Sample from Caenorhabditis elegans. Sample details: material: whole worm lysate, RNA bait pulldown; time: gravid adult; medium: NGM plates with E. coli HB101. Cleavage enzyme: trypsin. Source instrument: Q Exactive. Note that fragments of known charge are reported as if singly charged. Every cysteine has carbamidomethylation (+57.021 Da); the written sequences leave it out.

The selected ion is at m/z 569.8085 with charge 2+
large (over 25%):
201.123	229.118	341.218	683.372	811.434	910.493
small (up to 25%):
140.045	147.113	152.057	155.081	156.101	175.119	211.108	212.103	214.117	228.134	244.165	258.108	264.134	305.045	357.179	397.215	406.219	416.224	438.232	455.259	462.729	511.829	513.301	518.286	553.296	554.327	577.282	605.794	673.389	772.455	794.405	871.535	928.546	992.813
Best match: DIVQEVNPPK
Confidence: 99%
PTMs: none
Elemental formula: C50H83N13O17
Mass error: -0.5 ppm
Cleavages seen: 8 of 9
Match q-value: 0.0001
Taxon: Caenorhabditis elegans
Residues the ladder does not order: D1-I2
Peak assignments: {"147.113": "y_1", "201.123": "a_2", "211.108": "b_2-H2O", "212.103": "int NP", "214.117": "int VN", "228.134": "int VQ", "229.118": "b_2", "244.165": "y_2", "258.108": "int QE", "341.218": "y_3", "357.179": "int VQE", "397.215": "y_7-H2O++", "406.219": "y_7++", "438.232": "b_4-H2O", "455.259": "y_4", "554.327": "y_5", "683.372": "y_6", "794.405": "y_7-NH3", "811.434": "y_7", "910.493": "y_8"}